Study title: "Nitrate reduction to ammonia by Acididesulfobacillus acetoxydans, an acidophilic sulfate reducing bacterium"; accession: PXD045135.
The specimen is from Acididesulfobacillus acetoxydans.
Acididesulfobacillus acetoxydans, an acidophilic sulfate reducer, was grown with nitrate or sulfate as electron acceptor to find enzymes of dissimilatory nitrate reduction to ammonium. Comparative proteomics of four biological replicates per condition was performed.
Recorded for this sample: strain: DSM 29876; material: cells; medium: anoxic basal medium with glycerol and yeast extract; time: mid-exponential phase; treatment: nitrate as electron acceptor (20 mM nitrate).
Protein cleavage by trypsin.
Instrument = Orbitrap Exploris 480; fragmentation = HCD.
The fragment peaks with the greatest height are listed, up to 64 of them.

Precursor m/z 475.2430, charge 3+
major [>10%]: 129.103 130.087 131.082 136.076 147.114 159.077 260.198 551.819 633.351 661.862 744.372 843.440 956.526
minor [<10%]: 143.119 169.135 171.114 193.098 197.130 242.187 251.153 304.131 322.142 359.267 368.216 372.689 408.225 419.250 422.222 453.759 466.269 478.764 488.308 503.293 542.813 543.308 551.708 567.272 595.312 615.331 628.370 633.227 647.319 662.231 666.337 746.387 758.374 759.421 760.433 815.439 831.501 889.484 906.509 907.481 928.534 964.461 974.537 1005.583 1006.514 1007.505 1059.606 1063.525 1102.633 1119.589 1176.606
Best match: LHMGQVYETFAK
Probability: 0.99
Competing matches: -
Chemical formula: C65H98N16O18S; Calculated monoisotopic mass: 1422.6966 Da; Precursor error: +7.4 ppm; Explained intensity: 30%; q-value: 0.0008; Precursor neutral mass: 1422.707 Da; Order taken from the database: L1-H2, M3-Q5, T9-A11
Peak labels: 129.103: y1-H2O | 130.087: y1-NH3 | 136.076: Y immonium | 147.114: y1 | 251.153: b2 | 466.269: y4 | 567.272: b5 | 595.312: y5 | 666.337: b6 | 758.374: y6
Probable second peptide in the scan: TGYPVFRDEVLK [z=3] - 159.077: b2 | 260.198: y2 | 322.142: b3 | 359.267: y3 | 488.308: y4 | 906.509: y7 | 1005.583: y8 | 1102.633: y9